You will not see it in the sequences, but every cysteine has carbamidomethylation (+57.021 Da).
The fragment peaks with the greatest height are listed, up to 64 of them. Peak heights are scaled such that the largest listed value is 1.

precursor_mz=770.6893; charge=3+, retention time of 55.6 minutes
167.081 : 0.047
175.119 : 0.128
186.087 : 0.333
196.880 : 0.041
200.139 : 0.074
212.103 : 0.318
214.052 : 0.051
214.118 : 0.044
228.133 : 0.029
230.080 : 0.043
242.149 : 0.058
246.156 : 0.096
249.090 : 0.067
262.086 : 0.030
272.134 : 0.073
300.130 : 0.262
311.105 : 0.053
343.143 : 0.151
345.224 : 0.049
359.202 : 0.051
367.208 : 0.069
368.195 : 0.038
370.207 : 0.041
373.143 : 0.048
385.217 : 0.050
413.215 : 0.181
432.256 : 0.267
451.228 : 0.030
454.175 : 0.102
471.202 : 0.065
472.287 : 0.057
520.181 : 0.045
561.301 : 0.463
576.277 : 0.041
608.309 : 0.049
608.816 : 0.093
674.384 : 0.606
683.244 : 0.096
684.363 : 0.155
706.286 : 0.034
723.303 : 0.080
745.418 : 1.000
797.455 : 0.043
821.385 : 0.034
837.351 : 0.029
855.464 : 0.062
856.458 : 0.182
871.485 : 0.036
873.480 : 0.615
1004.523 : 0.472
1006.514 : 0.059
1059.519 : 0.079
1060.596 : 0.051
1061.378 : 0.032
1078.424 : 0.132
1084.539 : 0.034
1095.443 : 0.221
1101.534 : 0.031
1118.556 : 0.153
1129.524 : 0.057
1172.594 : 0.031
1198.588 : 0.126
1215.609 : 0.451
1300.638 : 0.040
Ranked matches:
* NANIYM(+15.99)NSGNPNMQALESVAR | 99%
Elemental formula: C94H152N30O34S2
Calculated monoisotopic mass: 2309.0529 Da
Precursor mass error: -2.9 ppm
Share of listed intensity explained: 81%
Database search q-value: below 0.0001
Species: Sordaria macrospora
Ion assignments: {"175.119": "y1", "186.087": "b2", "200.139": "NI-CO internal", "212.103": "NP internal", "228.133": "NI internal", "246.156": "y2", "262.086": "M(+15.99)N internal", "272.134": "a3", "300.130": "b3", "311.105": "YM(+15.99) internal", "343.143": "PNM internal", "345.224": "y3", "373.143": "NSGN internal", "385.217": "a4", "413.215": "b4", "432.256": "y4", "471.202": "PNMQ internal", "561.301": "y5", "576.277": "b5", "608.309": "y11(2+)", "674.384": "y6", "706.286": "b6-NH3", "723.303": "b6", "745.418": "y7", "837.351": "b7", "855.464": "y8-H2O", "856.458": "y8-NH3", "873.480": "y8", "1004.523": "y9", "1078.424": "b10-NH3", "1095.443": "b10", "1101.534": "y10-NH3", "1118.556": "y10", "1198.588": "y11-NH3", "1215.609": "y11"}

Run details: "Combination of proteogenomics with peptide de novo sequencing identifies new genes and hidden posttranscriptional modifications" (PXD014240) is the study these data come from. Species of origin: Sordaria macrospora. Recorded for this sample: strain: R19027 (wild type); genotype: wild type; genome: PRJNA391581; material: mycelium; time: 7 days; medium: BMM liquid medium; method: trypsin digestion, pH 8. Digestion of the proteins employed trypsin.